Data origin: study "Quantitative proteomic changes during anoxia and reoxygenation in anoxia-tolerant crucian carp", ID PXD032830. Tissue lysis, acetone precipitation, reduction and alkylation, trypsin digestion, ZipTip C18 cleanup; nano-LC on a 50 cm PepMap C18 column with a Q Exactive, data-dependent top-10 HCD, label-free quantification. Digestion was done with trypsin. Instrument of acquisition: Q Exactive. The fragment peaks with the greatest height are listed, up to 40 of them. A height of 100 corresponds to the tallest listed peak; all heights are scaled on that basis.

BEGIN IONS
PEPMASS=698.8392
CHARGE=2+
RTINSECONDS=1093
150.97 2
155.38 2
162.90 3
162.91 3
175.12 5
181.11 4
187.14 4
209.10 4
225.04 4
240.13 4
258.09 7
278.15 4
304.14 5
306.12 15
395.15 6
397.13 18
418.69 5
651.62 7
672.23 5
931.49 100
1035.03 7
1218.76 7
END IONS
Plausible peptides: {"PC[+57.0215]HAPPLTSGTMK": "favoured"}
Assigned peaks:
y9 931.49
b2 258.09
b3 395.15
y6-NH3++ 304.14
y2 278.15
HA-CO internal 181.11
HA internal 209.10